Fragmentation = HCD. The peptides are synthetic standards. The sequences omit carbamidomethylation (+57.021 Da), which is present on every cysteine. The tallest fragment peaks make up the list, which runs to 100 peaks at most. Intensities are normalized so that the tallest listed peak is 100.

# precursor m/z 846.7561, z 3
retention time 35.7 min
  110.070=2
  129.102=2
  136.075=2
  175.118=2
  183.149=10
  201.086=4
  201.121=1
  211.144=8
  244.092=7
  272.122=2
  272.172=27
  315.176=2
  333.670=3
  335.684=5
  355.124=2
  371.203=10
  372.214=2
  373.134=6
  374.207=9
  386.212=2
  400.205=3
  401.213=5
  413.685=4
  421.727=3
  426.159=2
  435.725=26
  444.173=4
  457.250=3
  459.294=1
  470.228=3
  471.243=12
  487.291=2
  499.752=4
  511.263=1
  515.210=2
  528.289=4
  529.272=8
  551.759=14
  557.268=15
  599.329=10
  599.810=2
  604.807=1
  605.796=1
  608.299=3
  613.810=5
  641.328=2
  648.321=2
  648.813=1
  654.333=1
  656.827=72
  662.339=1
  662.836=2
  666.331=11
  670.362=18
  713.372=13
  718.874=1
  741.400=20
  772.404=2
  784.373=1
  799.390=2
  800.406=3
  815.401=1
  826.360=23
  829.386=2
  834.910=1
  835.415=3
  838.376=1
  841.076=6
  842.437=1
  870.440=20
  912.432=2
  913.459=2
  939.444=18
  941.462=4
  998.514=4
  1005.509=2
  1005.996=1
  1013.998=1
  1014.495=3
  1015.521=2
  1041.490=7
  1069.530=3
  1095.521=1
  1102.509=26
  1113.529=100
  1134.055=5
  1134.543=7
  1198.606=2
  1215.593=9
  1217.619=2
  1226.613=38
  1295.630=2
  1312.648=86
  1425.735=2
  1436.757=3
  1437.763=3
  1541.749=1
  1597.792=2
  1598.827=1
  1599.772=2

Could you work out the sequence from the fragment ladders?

A neutral mass of 2537.246 Da follows from the precursor at m/z 846.7561 with charge 3+.

The y series goes from the C-terminus, and its starting value is water plus a proton (19.018):
y1 175.118: +156.100 = R
y2 272.172: +97.054 = P
y3 401.213: +129.041 = E
y4 529.272: +128.059 = Q
y5 666.331: +137.059 = H
y6 826.360: +160.029 = C(+57.02)
y7 939.444: +113.084 = L/I
y8 1102.509: +163.065 = Y
y9 1215.593: +113.084 = L/I
y10 1312.648: +97.055 = P
y11 1425.735: +113.087 = L/I
y13 1597.792: +172.057 = perhaps D + G (order unknown)
Difference between MH+ and the last y ion: 940.46 = a stretch of undetermined residues

b ions in order from the N-terminus, measured from a proton (1.007):
b? 315.176: +314.169 = perhaps K + W (order unknown)
b? 386.212: +71.036 = A
b? 457.250: +71.038 = A
b? 528.289: +71.039 = A
b? 599.329: +71.040 = A
b? 670.362: +71.033 = A
b? 741.400: +71.038 = A
b? 870.440: +129.040 = E
b? 998.514: +128.074 = perhaps Q, or A + G (order unknown)
b? 1113.529: +115.015 = D
b? 1226.613: +113.084 = L/I
b? 1436.757: +210.144 = perhaps L/I + P (order unknown)

The complement of y 1597.792 lies 71.03 from b 870.440: A
The complement of y 1597.792 lies 57.04 from b 998.514: G

From these steps alone: (314.169 Da)AAAAAAEAGDLPLYLCHQEPR. L = Leu or Ile.

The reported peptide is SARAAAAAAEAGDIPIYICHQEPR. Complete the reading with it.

314.169 Da is SAR, whose residues add up to 314.170.
Its calculated mass is 2537.245 Da, and the precursor gives 2537.246.

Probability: 99%
Fragment assignments: 175.118 y1; 272.172 y2; 401.213 y3; 529.272 y4; 666.331 y5; 333.670 y5^2; 826.360 y6; 413.685 y6^2; 939.444 y7; 470.228 y7^2; 1102.509 y8; 551.759 y8^2; 1215.593 y9; 608.299 y9^2; 1312.648 y10; 656.827 y10^2; 1425.735 y11; 713.372 y11^2; 1597.792 y13; 799.390 y13^2; 834.910 y14^2; 1005.996 y18^2; 315.176 b3; 386.212 b4; 457.250 b5; 528.289 b6; 599.329 b7; 670.362 b8; 335.684 b8^2; 741.400 b9; 371.203 b9^2; 870.440 b10; 435.725 b10^2; 471.243 b11^2; 998.514 b12; 499.752 b12^2; 1113.529 b13; 557.268 b13^2; 1226.613 b14; 613.810 b14^2; 662.339 b15^2; 1436.757 b16; 718.874 b16^2; 800.406 b17^2; 1005.509 b20^2; 1069.530 b21^2; 1134.055 b22^2; 648.321 y5-H2O; 1295.630 y10-NH3; 511.263 b6-NH3; 1095.521 b13-H2O; 604.807 b14-H2O^2; 841.076 prec-NH3^3; 183.149 IP-CO internal; 201.086 AE internal; 211.144 IP internal; 244.092 AGD internal; 272.122 AAE internal; 373.134 EAGD internal; 374.207 PIY internal; 487.291 IPIY internal; 110.070 imm(H); 136.075 imm(Y); 835.415 y14^2 M+1; 1437.763 b16 M+1